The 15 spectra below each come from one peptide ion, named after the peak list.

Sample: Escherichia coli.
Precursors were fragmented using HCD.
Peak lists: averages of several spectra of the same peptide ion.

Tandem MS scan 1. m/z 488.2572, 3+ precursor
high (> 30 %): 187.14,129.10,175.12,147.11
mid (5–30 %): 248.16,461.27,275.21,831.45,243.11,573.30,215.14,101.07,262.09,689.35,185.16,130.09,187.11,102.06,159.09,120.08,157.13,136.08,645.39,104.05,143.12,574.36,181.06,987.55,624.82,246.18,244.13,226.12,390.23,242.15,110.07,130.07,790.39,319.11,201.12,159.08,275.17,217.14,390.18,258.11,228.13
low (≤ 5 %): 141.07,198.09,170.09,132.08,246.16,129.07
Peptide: TLNM(+15.99)GVGEAIADKK
Est. probability: 0.99
Theoretical neutral mass: 1461.7497 Da
Bond coverage: 9 of 13
Protein: Large ribosomal subunit protein uL5 (rplE, P62399)
Protein positions: 35-48
What each peak is:
* 102.06 = imm E
* 104.05 = imm M
* 129.10 = y1-H2O
* 130.09 = y1-NH3
* 147.11 = y1
* 187.11 = y3-NH3^2
* 187.14 = a2
* 215.14 = b2
* 228.13 = int(LN)
* 244.13 = int(DK)
* 258.11 = int(GEA)
* 262.09 = int(NM(+15.99))
* 275.21 = y2
* 319.11 = int(NM(+15.99)G)
* 390.23 = y3
* 461.27 = y4
* 574.36 = y5
* 624.82 = y12^2
* 645.39 = y6
* 831.45 = y8
* 987.55 = y10

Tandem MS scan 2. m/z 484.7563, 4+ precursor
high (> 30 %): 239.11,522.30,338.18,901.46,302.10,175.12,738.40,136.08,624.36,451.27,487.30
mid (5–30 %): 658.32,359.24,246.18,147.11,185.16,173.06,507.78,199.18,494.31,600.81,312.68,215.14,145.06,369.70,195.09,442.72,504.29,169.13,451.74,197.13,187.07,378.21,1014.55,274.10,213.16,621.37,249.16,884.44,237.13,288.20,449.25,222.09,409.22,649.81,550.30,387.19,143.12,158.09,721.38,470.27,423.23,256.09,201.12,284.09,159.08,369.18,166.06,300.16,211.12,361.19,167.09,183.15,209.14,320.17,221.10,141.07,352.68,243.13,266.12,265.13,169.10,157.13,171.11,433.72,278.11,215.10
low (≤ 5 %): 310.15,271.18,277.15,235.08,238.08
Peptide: THVLAVN(+0.98)GEIYNHQALR
Est. probability: 0.99
Theoretical neutral mass: 1934.9963 Da
Bond coverage: 14 of 16
Protein: Asparagine synthetase B [glutamine-hydrolyzing] (asnB, P22106)
Protein positions: 69-85
What each peak is:
* 136.08 = imm Y
* 143.12 = int(AV-CO)
* 145.06 = int(N(+0.98)G-CO)
* 158.09 = y1-NH3
* 159.08 = int(GE-CO)
* 171.11 = int(AV)
* 173.06 = int(N(+0.98)G)
* 175.12 = y1
* 185.16 = int(VL-CO)
* 187.07 = int(GE)
* 209.14 = int(HV-CO)
* 211.12 = a2
* 213.16 = int(VL)
* 215.10 = int(VN(+0.98))
* 215.14 = int(EI-CO)
* 221.10 = b2-H2O
* 237.13 = int(HV)
* 239.11 = b2
* 243.13 = int(EI)
* 249.16 = int(IY-CO)
* 266.12 = int(HQ)
* 271.18 = y2-NH3
* 277.15 = int(IY)
* 278.11 = int(YN)
* 284.09 = int(N(+0.98)GE-H2O)
* 288.20 = y2
* 300.16 = int(GEI)
* 302.10 = int(N(+0.98)GE)
* 312.68 = y5^2
* 320.17 = b3-H2O
* 338.18 = b3
* 359.24 = y3
* 361.19 = y6-NH3^2
* 369.70 = y6^2
* 442.72 = y7-NH3^2
* 451.27 = b4
* 470.27 = y4-NH3
* 487.30 = y4
* 494.31 = a5
* 504.29 = b5-H2O
* 507.78 = y8^2
* 522.30 = b5
* 600.81 = y10^2
* 621.37 = b6
* 624.36 = y5
* 649.81 = y11-NH3^2
* 658.32 = y11^2
* 721.38 = y6-NH3
* 738.40 = y6
* 884.44 = y7-NH3
* 901.46 = y7
* 1014.55 = y8

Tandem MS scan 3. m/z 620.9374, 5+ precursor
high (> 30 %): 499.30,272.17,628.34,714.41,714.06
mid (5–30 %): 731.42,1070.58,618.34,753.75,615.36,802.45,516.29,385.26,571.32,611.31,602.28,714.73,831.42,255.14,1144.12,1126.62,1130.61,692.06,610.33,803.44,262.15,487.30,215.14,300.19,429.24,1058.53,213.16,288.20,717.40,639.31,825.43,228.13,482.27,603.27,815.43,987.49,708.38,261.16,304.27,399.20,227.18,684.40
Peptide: SVLELIEKVDVHAIAHLTGGGFWENIPR
Est. probability: 0.90
Theoretical neutral mass: 3099.6506 Da
Bond coverage: 11 of 27
Protein: Phosphoribosylformylglycinamidine cyclo-ligase (purM, P08178)
Protein positions: 232-259
What each peak is:
* 213.16 = int(VL)
* 215.14 = int(LT)
* 227.18 = int(LI)
* 228.13 = int(NI)
* 255.14 = y2-NH3
* 272.17 = y2
* 300.19 = b3
* 385.26 = y3
* 399.20 = y6-NH3^2
* 429.24 = b4
* 482.27 = y4-NH3
* 499.30 = y4
* 516.29 = b14^3
* 610.33 = y5-H2O
* 611.31 = y5-NH3
* 628.34 = y5
* 714.06 = b21^3
* 714.41 = b21^3 iso1
* 717.40 = b13^2
* 825.43 = y15-H2O^2
* 1070.58 = b21^2
* 1126.62 = b10
* 1144.12 = b22^2

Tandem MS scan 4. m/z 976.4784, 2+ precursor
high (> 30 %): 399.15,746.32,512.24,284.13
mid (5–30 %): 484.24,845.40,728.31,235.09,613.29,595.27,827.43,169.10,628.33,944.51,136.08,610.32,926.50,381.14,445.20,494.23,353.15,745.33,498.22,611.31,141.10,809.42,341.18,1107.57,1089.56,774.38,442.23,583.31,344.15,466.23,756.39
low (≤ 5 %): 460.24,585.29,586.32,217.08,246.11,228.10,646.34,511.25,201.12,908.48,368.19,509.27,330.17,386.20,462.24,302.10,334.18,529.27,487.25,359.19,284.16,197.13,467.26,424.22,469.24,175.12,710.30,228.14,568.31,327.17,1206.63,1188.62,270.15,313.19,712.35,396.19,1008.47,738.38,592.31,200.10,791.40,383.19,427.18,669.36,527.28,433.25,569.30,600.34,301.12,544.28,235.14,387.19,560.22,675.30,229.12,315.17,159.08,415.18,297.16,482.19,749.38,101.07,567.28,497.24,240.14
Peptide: TGSITSVQAVYVPADDLTD
Est. probability: 0.99
Theoretical neutral mass: 1950.9422 Da
Bond coverage: 9 of 18
Protein: ATP synthase subunit beta (atpD, P0ABB4)
Protein positions: 288-306
What each peak is:
* 101.07 = imm Q
* 136.08 = imm Y
* 159.08 = b2
* 217.08 = y2-H2O
* 228.10 = b3-H2O
* 235.09 = y2
* 246.11 = b3
* 284.13 = int(PAD)
* 297.16 = int(SVQ-H2O)
* 302.10 = int(ADD)
* 315.17 = int(SVQ)
* 330.17 = y3-H2O
* 334.18 = int(AVY)
* 341.18 = b4-H2O
* 344.15 = int(DDL)
* 359.19 = b4
* 383.19 = int(VPAD)
* 386.20 = int(SVQA)
* 399.15 = int(PADD)
* 415.18 = int(ADDL)
* 433.25 = int(AVYV)
* 442.23 = b5-H2O
* 445.20 = y4-H2O
* 460.24 = b5
* 462.24 = int(QAVY)
* 512.24 = int(PADDL)
* 529.27 = b6-H2O
* 560.22 = y5-H2O
* 613.29 = int(PADDLT)
* 628.33 = b7-H2O
* 646.34 = b7
* 728.31 = y7-H2O
* 746.32 = y7
* 756.39 = b8-H2O
* 827.43 = b9-H2O
* 926.50 = b10-H2O
* 944.51 = b10
* 1089.56 = b11-H2O
* 1107.57 = b11
* 1188.62 = b12-H2O
* 1206.63 = b12

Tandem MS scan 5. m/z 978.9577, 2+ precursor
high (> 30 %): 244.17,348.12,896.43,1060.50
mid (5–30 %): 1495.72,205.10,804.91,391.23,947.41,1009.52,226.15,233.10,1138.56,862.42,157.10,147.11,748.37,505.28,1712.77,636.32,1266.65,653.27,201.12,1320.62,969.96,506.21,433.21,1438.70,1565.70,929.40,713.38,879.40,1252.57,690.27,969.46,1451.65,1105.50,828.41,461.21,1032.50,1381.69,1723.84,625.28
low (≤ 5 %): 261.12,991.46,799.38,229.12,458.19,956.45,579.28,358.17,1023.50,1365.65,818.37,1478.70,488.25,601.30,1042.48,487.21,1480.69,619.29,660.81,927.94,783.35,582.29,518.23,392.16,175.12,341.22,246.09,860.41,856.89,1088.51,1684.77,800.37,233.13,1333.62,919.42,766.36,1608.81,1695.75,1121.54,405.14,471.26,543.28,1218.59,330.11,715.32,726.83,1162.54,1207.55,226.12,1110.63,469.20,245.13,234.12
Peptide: TMDIGGDKELPYMN(+0.98)FPK
Est. probability: 0.99
Theoretical neutral mass: 1955.9009 Da
Bond coverage: 14 of 16
Protein: Phosphoenolpyruvate-protein phosphotransferase (ptsI, P08839)
Protein positions: 333-349
What each peak is:
* 147.11 = y1
* 201.12 = int(DI-CO)
* 205.10 = a2
* 226.15 = y2-H2O
* 229.12 = int(DI)
* 233.10 = b2
* 233.13 = int(PY-CO)
* 244.17 = y2
* 245.13 = int(FP)
* 261.12 = int(PY)
* 330.11 = b3-H2O
* 348.12 = b3
* 358.17 = int(GGDK)
* 391.23 = y3
* 392.16 = int(PYM)
* 433.21 = a4
* 461.21 = b4
* 488.25 = y4-H2O
* 518.23 = b5
* 579.28 = b11^2
* 660.81 = b12^2
* 690.27 = b7
* 818.37 = b8
* 919.42 = a9
* 929.40 = b9-H2O
* 947.41 = b9
* 969.96 = parent-H2O^2
* 1032.50 = a10
* 1042.48 = b10-H2O
* 1060.50 = b10
* 1121.54 = y9-H2O
* 1320.62 = b12
* 1451.65 = b13
* 1478.70 = y13-H2O
* 1695.75 = b15-H2O

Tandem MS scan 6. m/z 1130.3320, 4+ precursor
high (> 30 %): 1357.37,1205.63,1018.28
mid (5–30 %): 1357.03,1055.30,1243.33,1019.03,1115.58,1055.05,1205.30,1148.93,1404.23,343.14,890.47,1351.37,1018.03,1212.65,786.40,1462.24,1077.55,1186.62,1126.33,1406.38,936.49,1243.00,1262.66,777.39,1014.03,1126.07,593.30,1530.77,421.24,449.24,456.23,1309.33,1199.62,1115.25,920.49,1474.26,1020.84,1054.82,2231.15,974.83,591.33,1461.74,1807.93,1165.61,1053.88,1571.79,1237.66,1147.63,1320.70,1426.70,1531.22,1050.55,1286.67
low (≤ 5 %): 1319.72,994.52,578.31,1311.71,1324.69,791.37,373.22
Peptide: STIFPN(+0.98)MIGLTIAVHN(+0.98)GRQHVPVFVTDEMVGHKLGEFAPTR
Est. probability: 0.85
Theoretical neutral mass: 4517.2988 Da
Bond coverage: 16 of 40
Protein: Small ribosomal subunit protein uS19 (rpsS, P0A7U3)
Protein positions: 38-78
What each peak is:
* 373.22 = y3
* 421.24 = a4
* 449.24 = b4
* 578.31 = y10^2
* 591.33 = y5
* 777.39 = y7
* 786.40 = y14^2
* 890.47 = y8
* 936.49 = y25^3
* 974.83 = y26^3
* 1018.03 = b19-H2O^2
* 1055.05 = y38^4
* 1055.30 = y38^4 iso1
* 1115.58 = y20^2
* 1126.07 = parent-NH3^4
* 1126.33 = parent-NH3^4 iso1
* 1205.30 = y33^3
* 1205.63 = y33^3 iso1
* 1212.65 = y11
* 1243.00 = y34^3
* 1243.33 = y34^3 iso1
* 1286.67 = y35^3
* 1311.71 = y12
* 1357.37 = y37^3
* 1404.23 = y25^2
* 1406.38 = y38^3
* 1461.74 = y26^2
* 1462.24 = y26^2 iso1
* 1474.26 = b27^2
* 1571.79 = y14

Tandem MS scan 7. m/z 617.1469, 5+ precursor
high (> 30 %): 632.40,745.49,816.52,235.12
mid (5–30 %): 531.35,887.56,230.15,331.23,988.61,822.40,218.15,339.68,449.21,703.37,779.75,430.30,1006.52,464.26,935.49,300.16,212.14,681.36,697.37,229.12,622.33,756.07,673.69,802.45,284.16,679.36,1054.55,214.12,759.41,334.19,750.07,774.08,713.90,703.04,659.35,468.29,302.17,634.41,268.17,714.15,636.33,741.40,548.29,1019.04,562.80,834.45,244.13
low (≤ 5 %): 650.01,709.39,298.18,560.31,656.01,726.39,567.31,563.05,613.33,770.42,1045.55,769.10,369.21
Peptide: TKPHVN(+0.98)VGTIGHVDHGKTTLTAAITTVLAK
Est. probability: 0.99
Theoretical neutral mass: 3080.6982 Da
Bond coverage: 15 of 29
What each peak is:
* 212.14 = b2-H2O
* 218.15 = y2
* 230.15 = b2
* 235.12 = int(PH)
* 244.13 = int(TAA)
* 284.16 = int(TTV-H2O)
* 302.17 = int(TTV)
* 331.23 = y3
* 334.19 = int(PHV)
* 339.68 = b6^2
* 430.30 = y4
* 449.21 = int(PHVN(+0.98))
* 464.26 = b4
* 531.35 = y5
* 548.29 = int(PHVN(+0.98)V)
* 632.40 = y6
* 745.49 = y7
* 756.07 = b22^3
* 759.41 = b7-H2O
* 769.10 = y23^3
* 779.75 = b23^3
* 816.52 = y8
* 834.45 = b8
* 887.56 = y9
* 935.49 = b9
* 988.61 = y10

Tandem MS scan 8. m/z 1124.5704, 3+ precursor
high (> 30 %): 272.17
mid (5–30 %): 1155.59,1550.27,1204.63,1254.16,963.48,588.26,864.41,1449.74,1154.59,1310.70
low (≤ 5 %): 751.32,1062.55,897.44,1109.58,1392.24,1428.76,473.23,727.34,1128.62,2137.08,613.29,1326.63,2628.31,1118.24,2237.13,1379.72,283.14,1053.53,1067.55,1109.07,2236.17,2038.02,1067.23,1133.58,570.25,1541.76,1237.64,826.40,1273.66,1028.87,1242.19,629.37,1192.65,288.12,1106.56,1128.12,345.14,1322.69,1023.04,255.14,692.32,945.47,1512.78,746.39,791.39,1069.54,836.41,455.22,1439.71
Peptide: TADGKDYLVVATTR(+0.98)PETLLGDTGVAVNPEDPR
Est. probability: 0.90
Also possible: TADGKDYLVVATTRPETLLGDTGVAVN(+0.98)PEDPR (0.10)
Positional isomers that this scan does not fully resolve.
Theoretical neutral mass: 3370.6892 Da
Bond coverage: 19 of 31
Protein: Valine--tRNA ligase (valS, P07118)
Protein positions: 210-241
What each peak is (best match):
* 255.14 = y2-NH3
* 272.17 = y2
* 288.12 = b3
* 345.14 = b4
* 455.22 = b5-H2O
* 473.23 = b5
* 570.25 = b6-H2O
* 588.26 = b6
* 613.29 = y5
* 727.34 = y6
* 751.32 = b7
* 826.40 = y7
* 836.41 = a8
* 864.41 = b8
* 897.44 = y8
* 945.47 = b9-H2O
* 963.48 = b9
* 1028.87 = y29^3
* 1053.53 = y10
* 1062.55 = b10
* 1069.54 = y20^2
* 1133.58 = b11
* 1154.59 = y11
* 1155.59 = y22^2
* 1273.66 = b25^2
* 1326.63 = y13
* 1439.71 = y14
* 1541.76 = b30-H2O^2

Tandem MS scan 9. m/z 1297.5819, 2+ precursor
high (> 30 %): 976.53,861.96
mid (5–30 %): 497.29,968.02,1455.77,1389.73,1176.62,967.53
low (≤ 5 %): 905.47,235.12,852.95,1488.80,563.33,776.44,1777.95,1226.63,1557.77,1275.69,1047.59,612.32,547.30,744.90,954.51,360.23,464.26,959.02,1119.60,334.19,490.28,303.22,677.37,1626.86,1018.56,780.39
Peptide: TKPHVNVGTIGHVDHGKT(+79.97)T(+79.97)LT(+79.97)AA
Est. probability: 0.90
Theoretical neutral mass: 2593.1492 Da
Bond coverage: 7 of 22
What each peak is:
* 464.26 = b4
* 563.33 = b5
* 677.37 = b6
* 776.44 = b7
* 1047.59 = b10
* 1455.77 = b14
* 1777.95 = b17

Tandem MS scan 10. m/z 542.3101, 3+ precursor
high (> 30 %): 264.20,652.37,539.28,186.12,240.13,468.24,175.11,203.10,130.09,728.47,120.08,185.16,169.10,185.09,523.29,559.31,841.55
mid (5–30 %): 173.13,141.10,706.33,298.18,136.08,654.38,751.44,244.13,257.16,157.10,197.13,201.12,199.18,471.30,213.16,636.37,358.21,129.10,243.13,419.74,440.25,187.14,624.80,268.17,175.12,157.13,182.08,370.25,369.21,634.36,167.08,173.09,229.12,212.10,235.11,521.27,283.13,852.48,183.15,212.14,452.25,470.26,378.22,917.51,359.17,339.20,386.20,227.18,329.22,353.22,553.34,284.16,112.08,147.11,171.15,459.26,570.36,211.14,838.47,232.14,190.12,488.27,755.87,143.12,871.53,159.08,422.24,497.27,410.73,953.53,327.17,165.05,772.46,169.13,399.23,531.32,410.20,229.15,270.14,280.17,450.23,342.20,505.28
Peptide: TTLTAAITTVLAKTYG
Est. probability: 0.99
Theoretical neutral mass: 1623.9083 Da
Bond coverage: 9 of 15
What each peak is:
* 136.08 = imm Y
* 175.11 = a2
* 185.09 = b2-H2O
* 203.10 = b2
* 244.13 = int(TAA)
* 270.14 = y5^2
* 298.18 = b3-H2O
* 399.23 = b4-H2O
* 450.23 = y4-H2O
* 468.24 = y4
* 470.26 = b5-H2O
* 488.27 = b5
* 521.27 = y5-H2O
* 531.32 = a6
* 539.28 = y5
* 559.31 = b6
* 634.36 = y6-H2O
* 652.37 = y6
* 654.38 = b7-H2O
* 751.44 = y7
* 852.48 = y8
* 953.53 = y9

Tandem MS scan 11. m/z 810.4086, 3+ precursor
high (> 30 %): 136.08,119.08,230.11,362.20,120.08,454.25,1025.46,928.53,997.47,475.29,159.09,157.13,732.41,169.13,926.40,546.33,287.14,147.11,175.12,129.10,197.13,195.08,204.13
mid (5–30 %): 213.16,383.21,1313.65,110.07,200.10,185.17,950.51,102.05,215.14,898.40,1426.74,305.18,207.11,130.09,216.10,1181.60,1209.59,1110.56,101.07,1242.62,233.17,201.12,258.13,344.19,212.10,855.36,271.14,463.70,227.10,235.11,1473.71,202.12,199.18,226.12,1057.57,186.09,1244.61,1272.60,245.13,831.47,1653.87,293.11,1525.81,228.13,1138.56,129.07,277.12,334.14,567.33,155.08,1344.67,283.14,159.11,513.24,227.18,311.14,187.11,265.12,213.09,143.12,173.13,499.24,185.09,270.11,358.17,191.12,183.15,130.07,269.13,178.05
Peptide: TQGAAAFEGAVIAYEPVWAIGTGK with a sodium ion in place of a proton (+21.982 Da) (unlocalised)
Est. probability: 0.99
Protein: Triosephosphate isomerase (tpiA, P0A858)
Protein positions: 153-176
What each peak is:
* 101.07 = imm Q
* 102.05 = imm E
* 120.08 = imm F
* 129.07 = int(GA)
* 129.10 = y1-H2O
* 130.09 = y1-NH3
* 136.08 = imm Y
* 147.11 = y1
* 159.09 = imm W
* 169.13 = int(PV-CO)
* 185.17 = int(VI-CO)
* 186.09 = int(QG)
* 187.11 = y2-NH3
* 197.13 = int(PV)
* 200.10 = int(GAA)
* 202.12 = a2
* 204.13 = y2
* 207.11 = int(AY-CO)
* 212.10 = b2-H2O
* 213.09 = b2-NH3
* 213.16 = int(VI)
* 216.10 = int(GTG)
* 227.10 = int(EP)
* 228.13 = int(GAV)
* 230.11 = b2
* 235.11 = int(AY)
* 258.13 = int(WA)
* 265.12 = int(YE-CO)
* 269.13 = b3-H2O
* 270.11 = b3-NH3
* 271.14 = int(GAAA)
* 287.14 = b3
* 293.11 = int(YE)
* 305.18 = y3
* 344.19 = y4-H2O
* 358.17 = b4
* 362.20 = y4
* 383.21 = int(PVW)
* 454.25 = int(PVWA)
* 475.29 = y5
* 546.33 = y6
* 567.33 = int(PVWAI)
* 732.41 = y7
* 831.47 = y8
* 855.36 = b9
* 898.40 = a10
* 926.40 = b10
* 928.53 = y9
* 997.47 = a11
* 1025.46 = b11
* 1057.57 = y10
* 1110.56 = a12
* 1138.56 = b12
* 1181.60 = a13
* 1209.59 = b13

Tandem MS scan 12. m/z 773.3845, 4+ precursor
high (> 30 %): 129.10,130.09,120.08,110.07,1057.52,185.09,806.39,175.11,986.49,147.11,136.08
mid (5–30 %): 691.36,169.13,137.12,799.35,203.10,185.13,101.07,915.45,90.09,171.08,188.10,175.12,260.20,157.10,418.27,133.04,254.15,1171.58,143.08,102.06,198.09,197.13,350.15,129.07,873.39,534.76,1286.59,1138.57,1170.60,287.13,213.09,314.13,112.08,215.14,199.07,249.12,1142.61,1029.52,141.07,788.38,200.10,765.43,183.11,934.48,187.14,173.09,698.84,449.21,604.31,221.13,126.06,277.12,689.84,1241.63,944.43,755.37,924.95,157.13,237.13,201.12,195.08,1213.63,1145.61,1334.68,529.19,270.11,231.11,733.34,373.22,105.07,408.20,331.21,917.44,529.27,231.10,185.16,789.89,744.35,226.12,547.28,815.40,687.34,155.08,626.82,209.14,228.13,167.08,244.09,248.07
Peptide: TTESQVHRELASGLSC(+57.02)PVGFKN(+0.98)GTDGTIK
Est. probability: 0.90
Theoretical neutral mass: 3089.5088 Da
Bond coverage: 12 of 28
Protein: Phospho-2-dehydro-3-deoxyheptonate aldolase, Phe-sensitive (aroG, P0AB91)
Protein positions: 166-194
What each peak is:
* 101.07 = imm Q
* 102.06 = imm E
* 110.07 = imm H
* 120.08 = imm F
* 129.10 = y1-H2O
* 130.09 = y1-NH3
* 133.04 = imm C(cam)
* 147.11 = y1
* 175.11 = a2
* 185.09 = b2-H2O
* 201.12 = y4-NH3^2
* 203.10 = b2
* 254.15 = int(PVG)
* 260.20 = y2
* 314.13 = b3-H2O
* 418.27 = y4
* 534.76 = b9^2
* 626.82 = b11^2
* 689.84 = b13-H2O^2
* 691.36 = y7
* 698.84 = b13^2
* 788.38 = y8-H2O
* 789.89 = b15-H2O^2
* 806.39 = y8
* 934.48 = y9
* 1138.57 = y11
* 1334.68 = y13

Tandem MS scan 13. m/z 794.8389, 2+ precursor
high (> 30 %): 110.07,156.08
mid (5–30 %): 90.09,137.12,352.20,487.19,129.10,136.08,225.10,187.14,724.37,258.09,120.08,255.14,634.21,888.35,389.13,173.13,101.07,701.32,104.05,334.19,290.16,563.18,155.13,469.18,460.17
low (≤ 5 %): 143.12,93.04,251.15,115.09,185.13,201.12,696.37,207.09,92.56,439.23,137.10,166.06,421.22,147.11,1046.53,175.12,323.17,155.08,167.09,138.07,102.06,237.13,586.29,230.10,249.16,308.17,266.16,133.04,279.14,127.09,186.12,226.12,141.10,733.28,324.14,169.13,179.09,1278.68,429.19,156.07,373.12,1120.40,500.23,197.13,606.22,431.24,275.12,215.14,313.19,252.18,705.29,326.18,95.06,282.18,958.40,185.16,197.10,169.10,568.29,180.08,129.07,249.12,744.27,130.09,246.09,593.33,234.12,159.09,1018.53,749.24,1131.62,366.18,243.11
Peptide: TIHSFDPC(+57.02)MACAVH
Est. probability: 0.99
Theoretical neutral mass: 1587.6632 Da
Bond coverage: 11 of 13
Protein: Hydrogenase-2 large chain (hybC, P0ACE0)
Protein positions: 539-552
What each peak is:
* 104.05 = imm M
* 110.07 = imm H
* 120.08 = imm F
* 133.04 = imm C(cam)
* 138.07 = y1-H2O
* 156.08 = y1
* 187.14 = a2
* 197.10 = int(HS-CO)
* 197.13 = b2-H2O
* 207.09 = int(HS-H2O)
* 215.14 = b2
* 225.10 = int(HS)
* 230.10 = int(PC(+57.02)-CO)
* 237.13 = y2-H2O
* 246.09 = int(ACA)
* 251.15 = int(IH)
* 255.14 = y2
* 258.09 = int(PC(+57.02))
* 308.17 = y3-H2O
* 326.18 = y3
* 334.19 = b3-H2O
* 352.20 = b3
* 373.12 = int(DPC(+57.02))
* 389.13 = int(PC(+57.02)M)
* 421.22 = b4-H2O
* 429.19 = y4
* 439.23 = b4
* 460.17 = int(PC(+57.02)MA)
* 487.19 = int(HSFD)
* 500.23 = y5
* 563.18 = int(PC(+57.02)MAC)
* 568.29 = b5-H2O
* 586.29 = b5
* 634.21 = int(PC(+57.02)MACA)
* 701.32 = b6
* 888.35 = y8
* 958.40 = b8

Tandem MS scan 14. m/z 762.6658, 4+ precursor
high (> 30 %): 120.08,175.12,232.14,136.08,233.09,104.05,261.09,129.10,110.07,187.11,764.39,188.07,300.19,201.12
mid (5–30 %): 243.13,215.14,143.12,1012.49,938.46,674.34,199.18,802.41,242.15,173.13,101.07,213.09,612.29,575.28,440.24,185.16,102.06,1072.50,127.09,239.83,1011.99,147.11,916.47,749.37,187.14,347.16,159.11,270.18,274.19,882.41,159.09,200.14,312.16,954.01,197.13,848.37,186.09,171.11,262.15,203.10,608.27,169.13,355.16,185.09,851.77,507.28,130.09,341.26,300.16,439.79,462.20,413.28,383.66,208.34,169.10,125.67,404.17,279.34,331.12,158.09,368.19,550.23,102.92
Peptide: SVILLDEVEKAHPDVFNILLQVLDDGR
Est. probability: 0.90
Theoretical neutral mass: 3046.6339 Da
Bond coverage: 11 of 26
Protein: Chaperone protein ClpB (clpB, P63284)
Protein positions: 672-698
What each peak is:
* 101.07 = imm Q
* 102.06 = imm E
* 110.07 = imm H
* 120.08 = imm F
* 158.09 = y1-NH3
* 159.11 = a2
* 169.10 = b2-H2O
* 175.12 = y1
* 187.11 = b2
* 232.14 = y2
* 300.19 = b3
* 312.16 = int(PDV)
* 347.16 = y3
* 413.28 = b4
* 462.20 = y4
* 575.28 = y5
* 674.34 = y6
* 802.41 = y7
* 954.01 = b17^2

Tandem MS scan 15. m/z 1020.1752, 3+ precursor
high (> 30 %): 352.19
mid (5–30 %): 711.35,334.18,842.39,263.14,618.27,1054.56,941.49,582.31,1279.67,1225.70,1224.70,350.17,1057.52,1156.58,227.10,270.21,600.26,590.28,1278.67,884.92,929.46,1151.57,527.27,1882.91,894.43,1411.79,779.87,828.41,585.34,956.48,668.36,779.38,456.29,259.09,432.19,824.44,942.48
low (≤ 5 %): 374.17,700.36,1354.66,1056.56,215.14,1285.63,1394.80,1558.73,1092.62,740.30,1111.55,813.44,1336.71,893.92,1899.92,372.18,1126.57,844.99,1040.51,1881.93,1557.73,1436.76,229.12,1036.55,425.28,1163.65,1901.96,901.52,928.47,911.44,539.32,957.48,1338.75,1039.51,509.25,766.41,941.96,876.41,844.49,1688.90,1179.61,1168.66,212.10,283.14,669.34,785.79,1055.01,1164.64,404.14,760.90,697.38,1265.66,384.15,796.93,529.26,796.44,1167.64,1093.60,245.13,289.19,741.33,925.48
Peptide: TLGC(+57.02)WPLTGAVESNAQTLPEIIEEMLVS
Est. probability: 0.90
Theoretical neutral mass: 3057.5039 Da
Bond coverage: 10 of 27
Protein: Sulfate adenylyltransferase subunit 2 (cysD, P21156)
Protein positions: 248-275
What each peak is:
* 215.14 = b2
* 432.19 = b4
* 590.28 = a5
* 600.26 = b5-H2O
* 618.27 = b5
* 828.41 = b7
* 911.44 = b8-H2O
* 929.46 = b8
* 1039.51 = b10-H2O
* 1040.51 = b10-H2O iso1
* 1057.52 = b10
* 1156.58 = b11
* 1285.63 = b12
* 1354.66 = b13-H2O
* 1557.73 = b15
* 1881.93 = b18-H2O
* 1882.91 = b18-NH3
* 1899.92 = b18